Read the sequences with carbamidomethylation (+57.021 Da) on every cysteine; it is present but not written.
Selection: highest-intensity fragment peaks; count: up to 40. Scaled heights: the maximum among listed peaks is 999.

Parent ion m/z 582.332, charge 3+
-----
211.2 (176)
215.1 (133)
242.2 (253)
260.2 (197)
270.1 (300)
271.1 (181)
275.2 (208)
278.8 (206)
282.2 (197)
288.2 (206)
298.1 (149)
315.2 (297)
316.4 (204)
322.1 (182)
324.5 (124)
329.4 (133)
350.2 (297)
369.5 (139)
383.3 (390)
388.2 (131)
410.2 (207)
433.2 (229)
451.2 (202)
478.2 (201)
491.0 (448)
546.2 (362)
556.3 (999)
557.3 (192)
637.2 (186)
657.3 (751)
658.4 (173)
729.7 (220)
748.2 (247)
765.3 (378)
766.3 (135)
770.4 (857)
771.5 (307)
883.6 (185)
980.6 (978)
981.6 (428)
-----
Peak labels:
260.2  a(2)
270.1  b(2)-H2O
275.2  y(2)
278.8  y(5)++
288.2  b(2)
329.4  y(6)++
383.3  b(5)++
388.2  y(3)
433.2  b(3)-H2O or y(8)-H2O++
451.2  b(3)
491.0  y(9)++
556.3  y(5)
557.3  y(5) isotope
637.2  b(4)
657.3  y(6)
658.4  y(6) isotope
729.7  y(12)++
748.2  b(5)-NH3
765.3  b(5)
766.3  b(5) isotope
770.4  y(7)
771.5  y(7) isotope
883.6  y(8)
980.6  y(9)
981.6  y(9) isotope
Candidates, best first:
1. WTYWQPLITPALKK [firm, 99%]
PTMs: none | Elemental formula: C87H129N19O19 | Bonds covered: 10 of 13 | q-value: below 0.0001 | From protein: Uncharacterized protein YjcH (yjcH, O31630) | Stretches of unproven order: W1-T2, P10-A11

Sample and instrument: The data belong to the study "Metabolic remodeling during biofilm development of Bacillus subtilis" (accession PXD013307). Species of origin: Bacillus subtilis subsp. subtilis NCIB 3610 = ATCC 6051 = DSM 10. The sample: strain: NCIB 3610; material: pellicle biofilm cells; time: 28 h. Proteins were proteolysed with trypsin. Fragmentation | HCD. Fragments were measured at unit resolution, so match them within 0.5 m/z.